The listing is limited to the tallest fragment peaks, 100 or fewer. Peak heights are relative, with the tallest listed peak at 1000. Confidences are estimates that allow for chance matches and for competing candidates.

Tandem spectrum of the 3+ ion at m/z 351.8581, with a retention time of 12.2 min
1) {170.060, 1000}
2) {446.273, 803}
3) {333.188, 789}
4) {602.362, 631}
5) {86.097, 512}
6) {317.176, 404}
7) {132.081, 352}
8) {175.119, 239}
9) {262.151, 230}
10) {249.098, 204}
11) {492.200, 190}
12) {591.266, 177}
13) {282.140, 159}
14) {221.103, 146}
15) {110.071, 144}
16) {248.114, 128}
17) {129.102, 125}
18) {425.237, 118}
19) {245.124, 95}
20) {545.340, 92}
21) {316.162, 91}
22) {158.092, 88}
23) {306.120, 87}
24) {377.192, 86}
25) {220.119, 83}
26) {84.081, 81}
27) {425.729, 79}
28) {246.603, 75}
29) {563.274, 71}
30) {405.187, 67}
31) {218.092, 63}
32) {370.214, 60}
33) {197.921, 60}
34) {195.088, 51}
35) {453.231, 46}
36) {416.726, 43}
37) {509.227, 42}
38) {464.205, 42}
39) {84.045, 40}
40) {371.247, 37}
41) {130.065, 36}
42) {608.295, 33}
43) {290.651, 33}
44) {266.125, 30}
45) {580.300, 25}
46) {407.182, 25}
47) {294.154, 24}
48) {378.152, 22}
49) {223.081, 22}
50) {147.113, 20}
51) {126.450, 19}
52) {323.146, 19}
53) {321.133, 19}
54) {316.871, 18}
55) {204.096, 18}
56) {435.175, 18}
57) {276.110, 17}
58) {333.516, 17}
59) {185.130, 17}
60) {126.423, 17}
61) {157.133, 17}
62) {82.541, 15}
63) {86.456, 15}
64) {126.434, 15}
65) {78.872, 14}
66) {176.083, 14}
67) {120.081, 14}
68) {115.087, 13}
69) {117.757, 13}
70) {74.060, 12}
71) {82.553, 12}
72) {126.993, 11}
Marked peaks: 446.273 (y(4)), 333.188 (y(3)), 602.362 (y(6)), 86.097 (immonium L/I), 175.119 (y(1)), 262.151 (y(2)), 492.200 (b(4)-17), 591.266 (b(5)-17), 110.071 (immonium H), 425.237 (y(8)-18^2), 245.124 (y(2)-17), 545.340 (y(5)), 316.162 (y(3)-17), 158.092 (y(1)-17), 425.729 (y(8)-17^2), 246.603 (b(4)-17^2), 218.092 (b(3)-17^2), 370.214 (y(7)^2), 195.088 (int(HG)), 509.227 (b(4)), 84.045 (immonium Q-17), 608.295 (b(5)), 266.125 (int(QH)), 580.300 (a(5)), 294.154 (int(HGV)), 323.146 (int(QHG)), 435.175 (b(3)-17), 185.130 (int(LA)), 157.133 (int(LA-28))
Peptide: WQHGVLASR - very high
Elemental formula: C47H72N16O12 | Mass error: +0.9 ppm | Bonds covered: 7 of 8 | Protein match: Nephrocystin 3-like N-terminal domain-containing protein (SMACR_04673, A0A8S8ZQF2) | Residues: 738-746 | Protein's organism: Sordaria macrospora | Measured neutral mass: 1052.552 Da | Residues the ladder does not order: W1-Q2

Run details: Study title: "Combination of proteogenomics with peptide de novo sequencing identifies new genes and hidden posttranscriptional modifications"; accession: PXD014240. Sample origin: Sordaria macrospora. The sample: strain: R19027 (wild type); genotype: wild type; genome: PRJNA391581; material: mycelium; time: 7 days; medium: BMM liquid medium; method: trypsin digestion, pH 8. The digest was prepared with trypsin.